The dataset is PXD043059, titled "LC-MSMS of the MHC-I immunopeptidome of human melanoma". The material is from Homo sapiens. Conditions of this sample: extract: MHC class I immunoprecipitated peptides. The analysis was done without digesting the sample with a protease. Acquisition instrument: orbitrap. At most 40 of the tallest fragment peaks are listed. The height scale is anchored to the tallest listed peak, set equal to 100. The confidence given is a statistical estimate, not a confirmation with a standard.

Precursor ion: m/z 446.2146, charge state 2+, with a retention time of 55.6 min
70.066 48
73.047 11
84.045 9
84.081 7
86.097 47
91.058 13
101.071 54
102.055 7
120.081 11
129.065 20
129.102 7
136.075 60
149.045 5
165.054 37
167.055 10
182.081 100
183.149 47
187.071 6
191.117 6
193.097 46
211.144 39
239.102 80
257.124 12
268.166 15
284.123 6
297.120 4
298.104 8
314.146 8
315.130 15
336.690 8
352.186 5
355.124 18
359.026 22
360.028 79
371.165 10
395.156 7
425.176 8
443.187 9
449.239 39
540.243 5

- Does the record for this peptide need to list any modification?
  No, none.

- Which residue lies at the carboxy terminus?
  Tyrosine (Y)

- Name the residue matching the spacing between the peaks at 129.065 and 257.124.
  The spacing of 128.059 matches glutamine (Q), whose residue mass is 128.059.

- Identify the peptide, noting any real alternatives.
  * GAQGEPLGY: high

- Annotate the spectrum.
  y1 = 182.081; y2 = 239.102; y3 = 352.186; y4 = 449.239; b2 = 129.065; b3 = 257.124; b4 = 314.146; b5 = 443.187; b6 = 540.243; b4-NH3 = 297.120; b5-H2O = 425.176; a2 = 101.071; internal PL-CO = 183.149; internal GE = 187.071; internal PL = 211.144; internal PLG = 268.166; internal GEP = 284.123; internal QGE = 315.130; imm(P) = 70.066; imm(E-H2O) = 84.045; imm(L/I) = 86.097; imm(E) = 102.055; imm(Y) = 136.075

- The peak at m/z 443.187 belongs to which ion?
  At m/z 443.187: b5, corresponding to the first 5 residues (GAQGE), charge 1+.

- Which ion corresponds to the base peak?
  The peak at m/z 182.081 is assigned to y1, which represents the last residue (Y), charge 1+.

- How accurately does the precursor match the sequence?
  The calculated value is m/z 446.2140, and the resulting error is +1.4 ppm.